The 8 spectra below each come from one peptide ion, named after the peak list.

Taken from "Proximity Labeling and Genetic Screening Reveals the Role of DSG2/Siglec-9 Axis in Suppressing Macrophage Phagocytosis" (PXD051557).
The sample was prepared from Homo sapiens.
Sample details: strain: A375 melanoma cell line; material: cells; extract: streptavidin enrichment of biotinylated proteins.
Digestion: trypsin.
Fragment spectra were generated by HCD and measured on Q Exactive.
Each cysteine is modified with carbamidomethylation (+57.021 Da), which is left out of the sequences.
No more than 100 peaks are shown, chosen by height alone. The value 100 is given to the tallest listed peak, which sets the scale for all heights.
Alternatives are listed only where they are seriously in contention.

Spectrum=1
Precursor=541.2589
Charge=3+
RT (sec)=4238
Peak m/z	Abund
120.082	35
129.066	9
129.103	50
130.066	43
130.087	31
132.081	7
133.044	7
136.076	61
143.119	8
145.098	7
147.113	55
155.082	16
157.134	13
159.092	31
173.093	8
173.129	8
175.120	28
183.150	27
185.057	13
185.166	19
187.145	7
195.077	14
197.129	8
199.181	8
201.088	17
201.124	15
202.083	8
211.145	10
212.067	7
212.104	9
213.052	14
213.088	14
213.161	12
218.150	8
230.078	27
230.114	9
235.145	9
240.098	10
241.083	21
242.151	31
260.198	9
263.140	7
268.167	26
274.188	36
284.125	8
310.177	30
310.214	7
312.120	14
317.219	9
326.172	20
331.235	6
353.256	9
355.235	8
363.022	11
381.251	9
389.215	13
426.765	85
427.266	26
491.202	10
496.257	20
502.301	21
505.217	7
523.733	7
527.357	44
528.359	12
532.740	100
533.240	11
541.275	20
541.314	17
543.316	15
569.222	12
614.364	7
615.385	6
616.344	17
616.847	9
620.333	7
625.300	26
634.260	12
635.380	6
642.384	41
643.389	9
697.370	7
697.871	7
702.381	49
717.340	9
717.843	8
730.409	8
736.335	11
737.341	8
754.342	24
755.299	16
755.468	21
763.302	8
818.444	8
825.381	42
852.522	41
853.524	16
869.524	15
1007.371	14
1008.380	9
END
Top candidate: [-17.0265]-QQHQEEEDILDVR, very likely, 90%
Monoisotopic mass: 1620.7380 Da; Precursor mass error: +10.4 ppm; Intensity explained: 10%
Annotated peaks: y1 175.12, a2 212.10, b2 240.10, y2 274.19, y3 389.22, y4 502.30, b4 505.22, y5 615.39, b5 634.26, y6 730.41, b6 763.30, b8 1007.37, b8 isotope 1008.38

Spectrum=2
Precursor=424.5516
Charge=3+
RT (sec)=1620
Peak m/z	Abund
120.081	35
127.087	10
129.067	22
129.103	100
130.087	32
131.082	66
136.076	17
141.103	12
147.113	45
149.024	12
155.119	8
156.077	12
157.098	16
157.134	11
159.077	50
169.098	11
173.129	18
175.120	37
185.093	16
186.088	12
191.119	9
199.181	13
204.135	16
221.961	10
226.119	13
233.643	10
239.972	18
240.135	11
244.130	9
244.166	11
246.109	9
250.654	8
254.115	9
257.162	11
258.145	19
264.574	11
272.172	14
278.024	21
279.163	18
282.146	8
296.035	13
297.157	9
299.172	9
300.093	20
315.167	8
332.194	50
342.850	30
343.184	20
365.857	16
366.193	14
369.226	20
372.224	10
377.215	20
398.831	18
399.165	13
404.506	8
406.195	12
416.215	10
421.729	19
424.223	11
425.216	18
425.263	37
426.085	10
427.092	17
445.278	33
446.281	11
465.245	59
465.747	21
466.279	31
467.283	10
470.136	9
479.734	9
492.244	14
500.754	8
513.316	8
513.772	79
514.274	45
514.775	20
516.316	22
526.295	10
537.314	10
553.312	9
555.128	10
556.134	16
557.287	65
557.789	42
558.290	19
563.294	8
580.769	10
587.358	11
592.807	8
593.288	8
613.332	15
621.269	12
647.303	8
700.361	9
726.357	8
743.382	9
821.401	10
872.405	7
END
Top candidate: SASPSVGEERPR, near certain, 99%
Monoisotopic mass: 1270.6266 Da; Precursor mass error: +5.0 ppm; Intensity explained: 35%
Annotated peaks: a2 131.08, b2 159.08, y1 175.12, int(SVG-H2O) 226.12, int(SVG) 244.13, b3 246.11, y2 272.17, y4++ 279.16, y9+++ 342.85, y9+++ isotope 343.18, y7++ 421.73, y8++ 465.25, y8++ isotope 465.75, y9++ 513.77, y9++ isotope 514.27, y9++ 2nd isotope 514.78, y10++ 557.29, y10++ isotope 557.79, y10++ 2nd isotope 558.29, y11++ 592.81, y6-NH3 726.36, y6 743.38

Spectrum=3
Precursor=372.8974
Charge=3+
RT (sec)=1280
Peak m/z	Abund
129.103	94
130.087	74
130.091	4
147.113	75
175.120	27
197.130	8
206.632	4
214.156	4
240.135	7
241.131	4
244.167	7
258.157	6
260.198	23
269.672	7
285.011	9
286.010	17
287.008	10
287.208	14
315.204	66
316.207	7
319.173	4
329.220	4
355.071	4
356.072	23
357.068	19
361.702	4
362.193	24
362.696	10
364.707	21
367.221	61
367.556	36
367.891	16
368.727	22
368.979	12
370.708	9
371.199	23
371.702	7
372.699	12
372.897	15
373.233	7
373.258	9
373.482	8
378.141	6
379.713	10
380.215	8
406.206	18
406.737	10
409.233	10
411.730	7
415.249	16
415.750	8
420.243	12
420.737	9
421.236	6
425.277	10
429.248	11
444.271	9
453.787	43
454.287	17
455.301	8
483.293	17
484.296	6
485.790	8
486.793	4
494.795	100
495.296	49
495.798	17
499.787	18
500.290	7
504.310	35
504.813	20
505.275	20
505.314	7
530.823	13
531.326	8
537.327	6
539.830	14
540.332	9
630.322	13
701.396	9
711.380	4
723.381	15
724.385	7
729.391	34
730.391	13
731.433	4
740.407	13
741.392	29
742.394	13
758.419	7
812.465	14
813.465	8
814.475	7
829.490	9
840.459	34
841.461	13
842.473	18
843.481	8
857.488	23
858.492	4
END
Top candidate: KTRPSSTVIK, near certain, 99%
Monoisotopic mass: 1115.6663 Da; Precursor mass error: +3.7 ppm; Intensity explained: 49%
Annotated peaks: y1-H2O 129.10, y1-NH3 130.09, y1 147.11, y2 260.20, prec-NH3+++ 367.22, prec-NH3+++ isotope 367.56, prec-NH3+++ 2nd isotope 367.89, b7-H2O++ 370.71, b7-NH3++ 371.20, b7-NH3++ isotope 371.70, prec+++ 372.90, prec+++ isotope 373.23, b7++ 379.71, b7++ isotope 380.22, b8-H2O++ 420.24, b8-NH3++ 420.74, b8-NH3++ isotope 421.24, b8++ 429.25, y8++ 444.27, b9++ 485.79, y9++ 494.80, y9++ isotope 495.30, y9++ 2nd isotope 495.80, y7 731.43, b7-H2O 740.41, b7-NH3 741.39, b7-NH3 isotope 742.39, b7 758.42, a8 829.49, b8-NH3 840.46, b8-NH3 isotope 841.46, b8 857.49, b8 isotope 858.49

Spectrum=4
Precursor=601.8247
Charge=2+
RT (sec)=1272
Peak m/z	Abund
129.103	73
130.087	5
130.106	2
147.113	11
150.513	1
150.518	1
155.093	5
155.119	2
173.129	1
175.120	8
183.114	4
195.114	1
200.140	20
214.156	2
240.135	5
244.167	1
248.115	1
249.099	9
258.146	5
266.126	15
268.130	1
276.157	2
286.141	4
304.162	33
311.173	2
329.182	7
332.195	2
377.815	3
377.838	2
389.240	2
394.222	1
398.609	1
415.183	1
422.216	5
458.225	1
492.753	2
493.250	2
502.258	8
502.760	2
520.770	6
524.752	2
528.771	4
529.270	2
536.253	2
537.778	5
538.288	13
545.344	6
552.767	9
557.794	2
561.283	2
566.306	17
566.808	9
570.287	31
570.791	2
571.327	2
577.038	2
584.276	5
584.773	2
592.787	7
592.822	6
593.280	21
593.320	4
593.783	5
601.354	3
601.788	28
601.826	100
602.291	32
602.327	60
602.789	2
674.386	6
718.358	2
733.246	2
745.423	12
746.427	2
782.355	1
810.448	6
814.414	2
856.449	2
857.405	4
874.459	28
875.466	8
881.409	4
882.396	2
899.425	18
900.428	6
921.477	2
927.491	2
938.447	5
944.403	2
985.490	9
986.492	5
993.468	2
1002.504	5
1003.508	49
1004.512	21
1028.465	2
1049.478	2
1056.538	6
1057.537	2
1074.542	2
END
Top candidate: AKEEAERLEK, near certain, 99%
Monoisotopic mass: 1201.6303 Da; Precursor mass error: +3.8 ppm; Intensity explained: 58%
Annotated peaks: y1-H2O 129.10, y1-NH3 130.09, y1-H2O isotope 130.11, y1 147.11, b2-NH3 183.11, b2 200.14, y2-H2O 258.15, y2 276.16, b3-H2O 311.17, b3 329.18, y3 389.24, b4 458.23, y8++ 502.26, y8++ isotope 502.76, b9++ 528.77, b9++ isotope 529.27, y4 545.34, y9-NH3++ 557.79, y9++ 566.31, y9++ isotope 566.81, prec-H2O++ 592.82, prec-H2O++ isotope 593.32, prec++ 601.83, prec++ isotope 602.33, y5 674.39, y6 745.42, y6 isotope 746.43, b7 814.41, y7-H2O 856.45, y7 874.46, y7 isotope 875.47, b8 927.49, y8-H2O 985.49, y8-H2O isotope 986.49, y8 1003.51, y8 isotope 1004.51, b9 1056.54, b9 isotope 1057.54

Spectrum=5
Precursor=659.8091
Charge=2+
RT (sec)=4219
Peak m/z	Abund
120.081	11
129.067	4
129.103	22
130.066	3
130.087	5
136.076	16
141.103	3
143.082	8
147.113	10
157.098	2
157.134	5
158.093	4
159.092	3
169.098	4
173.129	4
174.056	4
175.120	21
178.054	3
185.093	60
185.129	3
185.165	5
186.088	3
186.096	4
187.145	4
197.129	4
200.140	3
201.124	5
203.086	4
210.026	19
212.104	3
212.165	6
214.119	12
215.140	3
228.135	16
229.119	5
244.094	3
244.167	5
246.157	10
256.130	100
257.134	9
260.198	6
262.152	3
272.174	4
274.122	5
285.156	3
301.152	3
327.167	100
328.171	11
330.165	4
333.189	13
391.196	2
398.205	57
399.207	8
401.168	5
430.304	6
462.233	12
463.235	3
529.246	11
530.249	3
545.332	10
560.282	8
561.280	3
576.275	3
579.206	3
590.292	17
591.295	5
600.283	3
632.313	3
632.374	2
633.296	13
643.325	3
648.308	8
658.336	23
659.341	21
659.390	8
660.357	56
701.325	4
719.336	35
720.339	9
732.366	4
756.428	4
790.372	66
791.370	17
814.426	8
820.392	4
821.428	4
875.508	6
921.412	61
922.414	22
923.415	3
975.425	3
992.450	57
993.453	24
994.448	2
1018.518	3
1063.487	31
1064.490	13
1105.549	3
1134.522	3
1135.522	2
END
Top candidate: [+42.0106]-AAAAAMAEQESAR, near certain, 99%
Monoisotopic mass: 1317.5983 Da; Precursor mass error: +4.0 ppm; Intensity explained: 68%
Annotated peaks: int(AA) 143.08, a2 157.10, y1-NH3 158.09, y1 175.12, b2 185.09, int(AM) 203.09, int(AAA) 214.12, a3 228.14, y2 246.16, b3 256.13, b3 isotope 257.13, int(AAM) 274.12, int(AAAA) 285.16, b4 327.17, b4 isotope 328.17, y3 333.19, b5 398.21, b5 isotope 399.21, y4 462.23, y4 isotope 463.24, b6 529.25, b6 isotope 530.25, y5 590.29, y5 isotope 591.30, b7 600.28, y6-H2O 701.33, y6 719.34, y6 isotope 720.34, y7 790.37, y7 isotope 791.37, y8 921.41, y8 isotope 922.41, y8 2nd isotope 923.42, y9-NH3 975.43, y9 992.45, y9 isotope 993.45, y9 2nd isotope 994.45, y10 1063.49, y10 isotope 1064.49, y11 1134.52, y11 isotope 1135.52

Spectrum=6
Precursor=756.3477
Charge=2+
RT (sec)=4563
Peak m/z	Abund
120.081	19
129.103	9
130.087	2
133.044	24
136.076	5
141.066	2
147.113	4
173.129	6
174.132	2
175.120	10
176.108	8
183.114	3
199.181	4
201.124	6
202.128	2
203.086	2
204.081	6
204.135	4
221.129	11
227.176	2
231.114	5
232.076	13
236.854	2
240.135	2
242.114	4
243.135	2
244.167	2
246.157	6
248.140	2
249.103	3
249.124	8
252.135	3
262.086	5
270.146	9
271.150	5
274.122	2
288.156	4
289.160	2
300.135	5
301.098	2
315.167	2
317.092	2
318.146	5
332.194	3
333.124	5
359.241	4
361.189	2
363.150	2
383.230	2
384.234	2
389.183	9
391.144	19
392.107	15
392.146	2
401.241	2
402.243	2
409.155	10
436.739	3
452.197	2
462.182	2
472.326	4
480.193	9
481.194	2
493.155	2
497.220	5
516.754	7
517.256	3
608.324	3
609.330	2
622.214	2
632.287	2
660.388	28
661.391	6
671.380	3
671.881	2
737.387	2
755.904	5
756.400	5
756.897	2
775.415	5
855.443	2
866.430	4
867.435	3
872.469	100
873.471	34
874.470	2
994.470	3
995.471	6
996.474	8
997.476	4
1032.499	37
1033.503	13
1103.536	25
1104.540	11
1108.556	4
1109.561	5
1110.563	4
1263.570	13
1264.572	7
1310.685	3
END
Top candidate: FTCACPDGMLLAR, near certain, 99%
Monoisotopic mass: 1510.6731 Da; Precursor mass error: +5.1 ppm; Intensity explained: 70%
Annotated peaks: imm(F) 120.08, imm(C(cam)) 133.04, y1 175.12, int(LL-CO) 199.18, int(CA-CO) 204.08, a2 221.13, int(LL) 227.18, b2-H2O 231.11, int(CA) 232.08, y2 246.16, b2 249.12, int(TC) 262.09, int(TCA) 333.12, y3 359.24, b3-H2O 391.14, int(CAC) 392.11, b3-H2O isotope 392.15, b3 409.16, y8++ 436.74, a4 452.20, b4-H2O 462.18, y4 472.33, b4 480.19, b4 isotope 481.19, int(TCAC) 493.16, y9++ 516.75, y9++ isotope 517.26, b5-H2O 622.21, y11++ 632.29, y6 660.39, y6 isotope 661.39, y7 775.42, y8-NH3 855.44, y8 872.47, y8 isotope 873.47, y8 2nd isotope 874.47, y9 1032.50, y9 isotope 1033.50, y10 1103.54, y10 isotope 1104.54, y11 1263.57, y11 isotope 1264.57

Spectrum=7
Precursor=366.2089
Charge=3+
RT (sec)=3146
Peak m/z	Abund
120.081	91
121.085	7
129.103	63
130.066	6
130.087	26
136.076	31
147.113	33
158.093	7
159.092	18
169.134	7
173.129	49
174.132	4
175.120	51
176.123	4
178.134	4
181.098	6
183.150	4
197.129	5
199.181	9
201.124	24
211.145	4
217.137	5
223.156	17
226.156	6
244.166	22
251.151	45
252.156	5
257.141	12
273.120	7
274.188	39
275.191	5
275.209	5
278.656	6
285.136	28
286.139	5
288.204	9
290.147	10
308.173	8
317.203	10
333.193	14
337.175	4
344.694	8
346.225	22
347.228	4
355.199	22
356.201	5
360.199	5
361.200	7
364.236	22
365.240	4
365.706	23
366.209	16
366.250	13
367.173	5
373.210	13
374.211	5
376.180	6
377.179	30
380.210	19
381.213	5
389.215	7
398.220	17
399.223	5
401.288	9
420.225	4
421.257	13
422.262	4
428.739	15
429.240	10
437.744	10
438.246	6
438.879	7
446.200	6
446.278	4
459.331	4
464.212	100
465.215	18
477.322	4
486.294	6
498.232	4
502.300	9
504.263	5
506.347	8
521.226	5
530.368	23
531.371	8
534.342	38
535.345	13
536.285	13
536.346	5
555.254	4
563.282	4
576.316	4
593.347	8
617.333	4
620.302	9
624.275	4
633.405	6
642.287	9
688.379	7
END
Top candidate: HLLIGVSSDR, near certain, 99%
Monoisotopic mass: 1095.6037 Da; Precursor mass error: +1.1 ppm; Intensity explained: 33%
Annotated peaks: y1-NH3 158.09, y1 175.12, y1 isotope 176.12, a2 223.16, b2 251.15, b2 isotope 252.16, y2-NH3 273.12, y2 290.15, b3-H2O 346.23, b3-H2O isotope 347.23, b3 364.24, b3 isotope 365.24, prec+++ 366.21, y3 377.18, y4-H2O 446.20, y4 464.21, y4 isotope 465.22, b4 477.32, a5 506.35, b5 534.34, b5 isotope 535.35, b5 2nd isotope 536.35, y5 563.28, y6 620.30, b6 633.41

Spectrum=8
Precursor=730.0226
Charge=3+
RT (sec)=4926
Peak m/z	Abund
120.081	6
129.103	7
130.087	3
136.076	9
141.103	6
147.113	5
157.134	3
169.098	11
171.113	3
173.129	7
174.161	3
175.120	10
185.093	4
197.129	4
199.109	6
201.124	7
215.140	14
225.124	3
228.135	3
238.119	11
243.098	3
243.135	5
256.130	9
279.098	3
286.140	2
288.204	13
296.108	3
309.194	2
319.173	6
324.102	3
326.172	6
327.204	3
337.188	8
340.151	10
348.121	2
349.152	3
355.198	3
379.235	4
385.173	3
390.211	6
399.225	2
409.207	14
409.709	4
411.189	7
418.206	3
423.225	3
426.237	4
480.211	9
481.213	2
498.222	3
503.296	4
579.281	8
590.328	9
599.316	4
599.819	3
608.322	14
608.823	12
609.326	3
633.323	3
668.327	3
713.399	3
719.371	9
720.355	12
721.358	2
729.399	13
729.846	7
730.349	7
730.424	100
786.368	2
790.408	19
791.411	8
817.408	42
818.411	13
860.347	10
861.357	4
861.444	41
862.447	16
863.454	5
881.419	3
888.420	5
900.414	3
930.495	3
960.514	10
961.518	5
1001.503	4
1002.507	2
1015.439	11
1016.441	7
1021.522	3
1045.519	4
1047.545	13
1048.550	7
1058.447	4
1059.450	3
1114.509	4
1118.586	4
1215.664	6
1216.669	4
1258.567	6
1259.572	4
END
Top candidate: LSPTPSM[+15.9949]QDGLDLPSETDLR, near certain, 99%
Monoisotopic mass: 2187.0365 Da; Precursor mass error: +4.3 ppm; Intensity explained: 25%
Annotated peaks: a2 173.13, y1 175.12, b2 201.12, int(SPT) 286.14, y2 288.20, int(DLP) 326.17, b4 399.23, y7++ 409.21, y7++ isotope 409.71, y11-H2O++ 599.32, y11-H2O++ isotope 599.82, y11++ 608.32, y11++ isotope 608.82, y11++ 2nd isotope 609.33, y5 633.32, y6 720.36, y6 isotope 721.36, y7 817.41, y7 isotope 818.41, y8 930.50, y9 1045.52, b12 1258.57, b12 isotope 1259.57